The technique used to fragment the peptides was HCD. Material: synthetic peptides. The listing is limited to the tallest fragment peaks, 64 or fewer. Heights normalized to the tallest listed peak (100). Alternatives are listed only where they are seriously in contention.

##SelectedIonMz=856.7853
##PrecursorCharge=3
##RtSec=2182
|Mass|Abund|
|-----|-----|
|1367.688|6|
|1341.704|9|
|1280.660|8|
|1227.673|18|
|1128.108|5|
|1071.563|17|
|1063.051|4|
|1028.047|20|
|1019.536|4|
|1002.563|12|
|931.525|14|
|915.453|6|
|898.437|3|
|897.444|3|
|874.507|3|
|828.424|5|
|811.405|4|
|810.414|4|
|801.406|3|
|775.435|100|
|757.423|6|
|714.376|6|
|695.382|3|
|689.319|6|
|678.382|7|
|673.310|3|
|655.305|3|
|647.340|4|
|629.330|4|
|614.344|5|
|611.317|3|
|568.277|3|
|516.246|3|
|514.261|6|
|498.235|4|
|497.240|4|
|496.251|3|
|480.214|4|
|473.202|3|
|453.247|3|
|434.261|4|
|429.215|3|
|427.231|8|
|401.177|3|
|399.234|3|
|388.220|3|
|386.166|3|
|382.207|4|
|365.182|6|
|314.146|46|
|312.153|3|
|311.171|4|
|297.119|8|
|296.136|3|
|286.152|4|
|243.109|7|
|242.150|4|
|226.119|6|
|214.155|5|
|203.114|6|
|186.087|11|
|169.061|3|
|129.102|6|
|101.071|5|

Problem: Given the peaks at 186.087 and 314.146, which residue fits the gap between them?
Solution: Observed difference: 128.059. Matching residue: glutamine (Q). Residue mass: 128.059.

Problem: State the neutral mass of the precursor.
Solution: Using (m/z − 1.00728) × 3, the mass is 2567.334 Da.

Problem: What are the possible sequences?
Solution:
#1 ANQISPSNSSLKNPQAGVPPFSSLK: near certain, 99%

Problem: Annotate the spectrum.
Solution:
mz,ion
101.071,Q immonium
129.102,y1-H2O+
169.061,b2-NH3+
186.087,b2+
214.155,internal QI-CO
226.119,internal PQ
242.150,internal QI
243.109,internal NQ
286.152,a3+
296.136,b3-H2O+
297.119,b3-NH3+
314.146,b3+
386.166,internal SPSN
388.220,y7++
399.234,a4+
427.231,b4+
429.215,internal PPFS
434.261,y4+
453.247,internal PQAGV
473.202,internal PSNSS
496.251,b5-H2O+
497.240,b5-NH3+
514.261,b5+
516.246,internal PPFSS
611.317,b6+
614.344,y12++
629.330,internal PPFSSL
678.382,y6+
757.423,y7-H2O+
775.435,y7+
810.414,b16-H2O++
874.507,y8+
931.525,y9+
1002.563,y10+
1019.536,y20-NH3++
1028.047,y20++
1063.051,y21-NH3++
1071.563,y21++
1128.108,y22++
1227.673,y12+
1341.704,y13+

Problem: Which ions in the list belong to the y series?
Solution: y4, y6, y7, y8, y9, y10, y12, y13, y20, y21 and y22.

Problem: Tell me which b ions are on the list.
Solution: b2, b3, b4, b5 and b6.